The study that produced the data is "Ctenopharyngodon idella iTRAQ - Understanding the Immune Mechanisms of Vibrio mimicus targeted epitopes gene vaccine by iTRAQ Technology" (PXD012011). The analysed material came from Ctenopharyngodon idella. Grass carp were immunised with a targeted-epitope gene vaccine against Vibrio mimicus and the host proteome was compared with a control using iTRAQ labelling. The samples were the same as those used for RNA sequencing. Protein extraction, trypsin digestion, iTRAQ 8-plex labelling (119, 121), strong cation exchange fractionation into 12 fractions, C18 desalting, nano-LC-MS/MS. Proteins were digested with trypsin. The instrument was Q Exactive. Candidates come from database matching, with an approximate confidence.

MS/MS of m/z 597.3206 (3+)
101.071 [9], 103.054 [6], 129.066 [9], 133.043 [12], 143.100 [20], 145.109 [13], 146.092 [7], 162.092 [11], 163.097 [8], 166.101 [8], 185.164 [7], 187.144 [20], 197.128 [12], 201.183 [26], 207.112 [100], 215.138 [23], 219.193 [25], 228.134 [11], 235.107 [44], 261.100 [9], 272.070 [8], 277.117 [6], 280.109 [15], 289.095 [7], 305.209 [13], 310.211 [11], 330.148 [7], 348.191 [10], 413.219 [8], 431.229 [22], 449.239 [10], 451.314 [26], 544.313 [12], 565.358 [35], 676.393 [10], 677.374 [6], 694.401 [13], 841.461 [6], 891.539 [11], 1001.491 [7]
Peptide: SFLTLVQC(cam)FENK(itraq8) (0.99)
Precursor error: +0.7 ppm; Explained intensity: 68%; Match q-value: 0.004; Protein match: Annexin (A0A9E8JZ64); Organism: Ctenopharyngodon idella
What each peak is:
m/z 101.071: Q immonium
m/z 133.043: C(cam) immonium
m/z 187.144: LT-28 internal
m/z 197.128: LT-18 internal
m/z 207.112: a2
m/z 215.138: LT internal
m/z 228.134: VQ internal
m/z 235.107: b2
m/z 261.100: QC(cam)-28 internal
m/z 277.117: FE internal
m/z 289.095: QC(cam) internal
m/z 305.209: whole tag
m/z 348.191: b3
m/z 431.229: b4-18
m/z 449.239: b4
m/z 451.314: y1
m/z 544.313: b5-18
m/z 565.358: y2
m/z 676.393: y3-18
m/z 677.374: y3-17
m/z 694.401: y3
m/z 841.461: y4
m/z 1001.491: y5